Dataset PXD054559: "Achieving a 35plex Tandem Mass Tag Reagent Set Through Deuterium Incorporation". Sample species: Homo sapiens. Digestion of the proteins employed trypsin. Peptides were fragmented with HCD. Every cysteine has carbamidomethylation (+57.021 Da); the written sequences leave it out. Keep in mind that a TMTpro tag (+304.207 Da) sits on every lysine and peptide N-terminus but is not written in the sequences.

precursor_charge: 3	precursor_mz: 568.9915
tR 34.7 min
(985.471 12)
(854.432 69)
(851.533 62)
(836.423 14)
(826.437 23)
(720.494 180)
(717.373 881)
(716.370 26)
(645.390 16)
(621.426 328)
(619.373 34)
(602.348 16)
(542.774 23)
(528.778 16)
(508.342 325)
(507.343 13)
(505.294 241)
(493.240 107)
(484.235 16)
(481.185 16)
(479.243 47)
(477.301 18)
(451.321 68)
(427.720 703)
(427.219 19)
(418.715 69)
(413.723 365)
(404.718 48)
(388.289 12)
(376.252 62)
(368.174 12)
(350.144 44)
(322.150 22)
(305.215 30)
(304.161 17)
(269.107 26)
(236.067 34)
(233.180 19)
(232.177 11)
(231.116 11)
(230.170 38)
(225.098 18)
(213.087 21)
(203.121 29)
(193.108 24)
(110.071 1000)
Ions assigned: immonium H 110.07, int. MV-CO 203.12, int. PD 213.09, int. MV 231.12, int. HM 269.11, cleaved tag 305.22, int. PDH 350.14, int. HMV 368.17, b1 376.25, b5-H2O^2 418.72, b5^2 427.72, y1 451.32, a2 477.30, int. PDHM 481.19, b6-H2O^2 484.24, b6^2 493.24, b2 505.29, y2 508.34, b7^2 542.77, b3 602.35, y3 621.43, b4 717.37, y4 720.49, a5 826.44, b5-H2O 836.42, y5 851.53, b5 854.43, b6 985.47
ID: AEPDHMVLGK (almost certain, 99%)
PTMs: only the fixed ones
Explained intensity: 85%
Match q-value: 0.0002
From protein: Isoleucine--tRNA ligase, cytoplasmic (IARS1, P41252)
Protein positions: 894-903
Species: Homo sapiens
Precursor neutral mass: 1703.953 Da
Stretches of unproven order: none